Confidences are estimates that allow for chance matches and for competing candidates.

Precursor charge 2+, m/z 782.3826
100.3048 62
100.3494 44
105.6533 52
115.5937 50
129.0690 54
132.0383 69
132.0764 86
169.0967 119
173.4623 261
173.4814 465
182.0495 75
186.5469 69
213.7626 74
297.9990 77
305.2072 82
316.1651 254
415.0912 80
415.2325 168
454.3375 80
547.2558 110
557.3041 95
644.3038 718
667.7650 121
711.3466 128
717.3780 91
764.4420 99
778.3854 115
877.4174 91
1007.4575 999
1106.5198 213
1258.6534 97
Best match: AAPAFVPEHPPPNGY, probability 90%
Elemental formula: C74H102N18O20
Monoisotopic mass: 1562.7518 Da
Mass error: -0.7 ppm
Explained intensity: 55%
Bonds covered: 5 of 14
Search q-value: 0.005
Protein match: Ubiquitin-protein ligase E3 RBBP6 family protein (mpe1, B6K0V3)
Position in protein: 167-181
Residues the ladder does not order: P3-F5, P7-H9, P11-Y15
Fragment assignments:
mz,ion
547.2558,y5
644.3038,y6 +P
1007.4575,y9 +PEH
1106.5198,y10 +V
711.3466,y13^2+ +PAF
557.3041,b6
169.0967,internal-AP
316.1651,internal-PAF
415.2325,internal-PAFV

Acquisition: The sample was prepared from Schizosaccharomyces japonicus. Conditions of this sample: material: vegetative cells; genotype: Pab2-TurboID fusion; treatment: bait: Pab2-TurboID proximity labeling; extract: streptavidin enrichment of biotinylated proteins. Protein cleavage by trypsin. Spectra were acquired by HCD fragmentation; the instrument was Orbitrap Fusion.